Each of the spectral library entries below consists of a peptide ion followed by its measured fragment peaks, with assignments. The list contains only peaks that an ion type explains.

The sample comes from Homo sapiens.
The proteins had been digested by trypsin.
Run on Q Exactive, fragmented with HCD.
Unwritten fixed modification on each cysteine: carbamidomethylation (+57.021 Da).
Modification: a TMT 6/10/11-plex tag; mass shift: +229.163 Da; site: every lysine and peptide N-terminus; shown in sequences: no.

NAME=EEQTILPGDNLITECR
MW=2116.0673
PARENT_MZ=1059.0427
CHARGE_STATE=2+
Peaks
175.119/17% [y1]
230.170/39% [cleaved tag]
318.123/10% [y2-NH3]
331.218/17% [a1]
335.150/36% [y2]
359.213/28% [b1]
384.151/12% [PGDN internal]
460.261/13% [a2]
464.193/5% [y3]
488.256/31% [b2]
497.235/22% [PGDNL internal]
565.239/10% [y4]
588.319/14% [a3]
610.319/11% [PGDNLI internal]
616.315/41% [b3]
689.369/17% [a4]
699.352/17% [b4-H2O]
717.362/75% [b4]
802.447/23% [a5]
812.433/15% [b5-H2O]
830.446/76% [b5]
905.452/75% [y7]
943.528/71% [b6]
1050.033/5% [prec-H2O++]
1174.552/100% [y10]
1212.629/13% [b9]
1287.637/40% [y11]
1400.716/13% [y12]
1501.762/11% [y13]
Match confidence: 99%